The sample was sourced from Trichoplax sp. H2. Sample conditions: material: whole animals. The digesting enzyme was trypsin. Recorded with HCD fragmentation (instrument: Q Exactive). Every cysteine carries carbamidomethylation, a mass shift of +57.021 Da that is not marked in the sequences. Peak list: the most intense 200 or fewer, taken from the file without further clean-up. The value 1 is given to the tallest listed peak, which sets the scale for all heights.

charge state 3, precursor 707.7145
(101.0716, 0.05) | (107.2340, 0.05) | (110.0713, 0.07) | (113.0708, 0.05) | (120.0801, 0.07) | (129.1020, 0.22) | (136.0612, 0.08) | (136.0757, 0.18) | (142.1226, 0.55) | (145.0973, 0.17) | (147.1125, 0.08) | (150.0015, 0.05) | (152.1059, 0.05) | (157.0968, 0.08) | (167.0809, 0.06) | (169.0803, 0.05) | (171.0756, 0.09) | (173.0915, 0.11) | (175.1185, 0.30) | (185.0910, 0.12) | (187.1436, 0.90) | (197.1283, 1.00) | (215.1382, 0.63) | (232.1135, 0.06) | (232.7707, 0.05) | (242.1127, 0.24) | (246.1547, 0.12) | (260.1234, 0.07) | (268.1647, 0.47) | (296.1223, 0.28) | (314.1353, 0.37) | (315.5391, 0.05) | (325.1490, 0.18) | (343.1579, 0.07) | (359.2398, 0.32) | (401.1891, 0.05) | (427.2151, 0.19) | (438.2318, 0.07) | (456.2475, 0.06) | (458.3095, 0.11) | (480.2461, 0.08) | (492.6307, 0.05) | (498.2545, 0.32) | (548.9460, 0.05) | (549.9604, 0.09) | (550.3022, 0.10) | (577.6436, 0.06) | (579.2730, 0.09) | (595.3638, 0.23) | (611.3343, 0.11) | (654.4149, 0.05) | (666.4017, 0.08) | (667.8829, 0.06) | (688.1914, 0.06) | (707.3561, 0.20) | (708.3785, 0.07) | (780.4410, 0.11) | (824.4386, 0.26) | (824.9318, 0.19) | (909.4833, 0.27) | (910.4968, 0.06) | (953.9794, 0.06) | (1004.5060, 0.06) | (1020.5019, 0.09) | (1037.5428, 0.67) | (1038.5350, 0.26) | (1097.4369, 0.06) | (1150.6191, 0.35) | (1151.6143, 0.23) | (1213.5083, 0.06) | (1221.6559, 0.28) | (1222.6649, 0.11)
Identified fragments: 175.1185 y(1) +R | 246.1547 y(2) +A | 359.2398 y(3) +L | 458.3095 y(4) +V | 595.3638 y(5) +H | 666.4017 y(6) +A | 780.4410 y(7) +N | 909.4833 y(8) +E | 1037.5428 y(9) +Q | 1150.6191 y(10) +I | 1221.6559 y(11) +A | 611.3343 y(11)++ | 667.8829 y(12)++ +L | 824.4386 y(15)++ +PSE | 215.1382 b(2) +IT | 197.1283 b(2)-H2O | 268.1647 b(3)-H2O | 456.2475 b(5)-H2O | 187.1436 a(2) | 145.0973 int TA-CO | 157.0968 int PS-CO | 167.0809 int PS-H2O | 173.0915 int TA | 185.0910 int PS | 242.1127 int TAS-H2O | 260.1234 int TAS | 296.1223 int PSE-H2O | 314.1353 int PSE | 427.2151 int PSEL | 498.2545 int PSELA | 101.0716 Imm-Q | 110.0713 Imm-H | 1151.6143 y(10) isotope | 1222.6649 y(11) isotope
Hits:
#1 ITASTPSELAIQENAHVLAR, probability 0.99
Modifications: none; Molecular formula: C91H153N27O31; Calculated mass: 2120.1226 Da; Explained intensity: 70%; Bonds covered: 14 of 19; From protein: Fructose-bisphosphate aldolase (TRIADDRAFT_38271, B3S803); Location: 151-170; Precursor neutral mass: 2120.122 Da; Order not shown by the fragments: I1-T2, A3-T5, P6-E8